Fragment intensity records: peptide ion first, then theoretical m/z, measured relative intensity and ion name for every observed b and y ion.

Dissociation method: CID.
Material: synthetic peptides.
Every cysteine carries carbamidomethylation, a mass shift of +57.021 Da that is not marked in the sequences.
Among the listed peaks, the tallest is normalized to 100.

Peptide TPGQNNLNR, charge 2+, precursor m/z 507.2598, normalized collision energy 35
175.119 4 y1
199.108 8 b2
256.129 3 b3
289.162 9 y2
379.699 4 y6^2+
384.188 8 b4
402.246 8 y3
408.210 9 y7^2+
456.736 100 y8^2+
498.231 55 b5
516.289 9 y4
612.274 2 b6
630.332 34 y5
725.358 3 b7
758.390 11 y6
815.412 37 y7
839.401 3 b8
912.465 3 y8

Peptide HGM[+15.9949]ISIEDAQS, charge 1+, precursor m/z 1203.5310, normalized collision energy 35
455.207 5 b4
542.239 3 b5
655.323 11 b6
662.299 1 y6
784.366 16 b7
862.415 2 y8
899.393 72 b8
970.430 44 b9
1009.451 4 y9
1066.472 6 y10
1098.488 100 b10

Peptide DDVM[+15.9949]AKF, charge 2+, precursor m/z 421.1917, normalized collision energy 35
166.086 93 y1
231.061 31 b2
256.630 3 y4^2+
294.181 12 y2
306.165 24 y5^2+
330.130 22 b3
338.652 27 b6^2+
365.218 34 y3
477.165 25 b4
512.254 54 y4
548.202 58 b5
611.322 49 y5
676.297 100 b6

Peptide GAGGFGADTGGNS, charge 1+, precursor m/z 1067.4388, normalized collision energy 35
390.177 4 b5
435.183 6 y5
447.199 2 b6
518.236 5 b7
550.210 11 y6
621.247 8 y7
633.263 37 b8
678.269 35 y8
734.310 33 b9
791.332 17 b10
825.337 27 y9
848.353 23 b11
882.359 31 y10
939.380 100 y11
962.396 100 b12
1010.417 3 y12

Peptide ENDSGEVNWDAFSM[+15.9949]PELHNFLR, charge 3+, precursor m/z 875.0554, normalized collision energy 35
400.232 2 y6^2+
513.280 16 y8^2+
549.314 2 y4
586.798 3 y9^2+
630.314 11 y10^2+
632.216 2 b6
686.373 3 y5
703.848 10 y11^2+
731.284 2 b7
739.366 12 y12^2+
796.880 27 y13^2+
799.457 3 y6
845.327 1 b8
889.920 21 y14^2+
946.941 100 y15^2+
996.475 81 y16^2+
1025.553 7 y8
1060.997 18 y17^2+
1089.507 43 y18^2+
1133.023 20 y19^2+
1190.537 19 y20^2+
1259.620 1 y10